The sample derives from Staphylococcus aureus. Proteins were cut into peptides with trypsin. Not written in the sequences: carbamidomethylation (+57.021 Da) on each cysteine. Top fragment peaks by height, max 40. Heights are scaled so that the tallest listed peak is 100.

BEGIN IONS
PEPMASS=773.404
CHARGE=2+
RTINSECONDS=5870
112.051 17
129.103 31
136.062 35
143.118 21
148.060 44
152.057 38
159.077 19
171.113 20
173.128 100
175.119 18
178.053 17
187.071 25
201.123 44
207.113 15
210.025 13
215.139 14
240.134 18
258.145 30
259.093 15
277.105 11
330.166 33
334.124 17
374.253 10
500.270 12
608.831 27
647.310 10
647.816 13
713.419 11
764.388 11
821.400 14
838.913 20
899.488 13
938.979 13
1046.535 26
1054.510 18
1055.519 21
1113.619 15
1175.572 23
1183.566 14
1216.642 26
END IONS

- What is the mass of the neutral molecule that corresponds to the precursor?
  The value is 1544.793 Da, the product of (m/z − 1.00728) and 2.

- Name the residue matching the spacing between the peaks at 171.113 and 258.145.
  The two peaks differ by 87.032; this matches serine (S), residue mass 87.032.

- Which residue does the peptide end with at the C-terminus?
  Glutamate, written E.

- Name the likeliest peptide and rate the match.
  VASLEGN(+0.98)KVTLVGEE
Estimated probability: 0.95

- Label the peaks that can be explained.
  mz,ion
148.060,y1 +E
277.105,y2 +E
334.124,y3 +G
1046.535,y10
1175.572,y11 +E
171.113,b2 +VA
258.145,b3 +S
500.270,b5 +LE
899.488,b9
1113.619,b11 +TL
259.093,y2-H2O
240.134,b3-H2O
143.118,a2
764.388,precursor-H2O^2+
330.166,int(SLE)

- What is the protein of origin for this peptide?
  Xanthine phosphoribosyltransferase (xpt, Q99WJ1), residues 178 to 192.

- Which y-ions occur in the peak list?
  y1, y2, y3, y10 and y11.